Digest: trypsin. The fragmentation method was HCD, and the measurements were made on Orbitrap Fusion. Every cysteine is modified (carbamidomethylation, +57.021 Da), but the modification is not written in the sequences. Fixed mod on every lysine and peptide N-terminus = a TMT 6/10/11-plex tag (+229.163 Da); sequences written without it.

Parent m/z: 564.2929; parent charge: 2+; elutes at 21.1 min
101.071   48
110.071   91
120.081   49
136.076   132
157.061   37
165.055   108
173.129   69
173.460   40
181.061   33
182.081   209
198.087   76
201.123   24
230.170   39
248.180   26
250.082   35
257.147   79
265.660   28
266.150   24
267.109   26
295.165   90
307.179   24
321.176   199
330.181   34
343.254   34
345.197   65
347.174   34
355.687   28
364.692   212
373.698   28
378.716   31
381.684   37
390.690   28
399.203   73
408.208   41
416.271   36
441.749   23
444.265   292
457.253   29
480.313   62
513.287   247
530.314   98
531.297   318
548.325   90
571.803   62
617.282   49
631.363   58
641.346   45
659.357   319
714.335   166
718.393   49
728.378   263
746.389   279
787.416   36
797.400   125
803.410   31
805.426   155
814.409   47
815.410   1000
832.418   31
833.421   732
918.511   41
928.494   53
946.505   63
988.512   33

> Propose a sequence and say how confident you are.
1. DVSQSSIY, probability 0.99

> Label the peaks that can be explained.
182.081 [y1], 295.165 [y2], 345.197 [b1], 444.265 [b2], 531.297 [b3], 659.357 [b4], 746.389 [b5], 833.421 [b6], 946.505 [b7], 513.287 [b3-H2O], 641.346 [b4-H2O], 728.378 [b5-H2O], 815.410 [b6-H2O], 928.494 [b7-H2O], 416.271 [a2], 631.363 [a4], 718.393 [a5], 805.426 [a6], 918.511 [a7], 173.129 [internal SI-CO], 201.123 [internal SI], 101.071 [imm. Q], 136.076 [imm. Y], 230.170 [tag ion]

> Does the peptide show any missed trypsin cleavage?
No site was missed.

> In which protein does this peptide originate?
Semenogelin-1 (SEMG1, P04279), residues 308 to 315.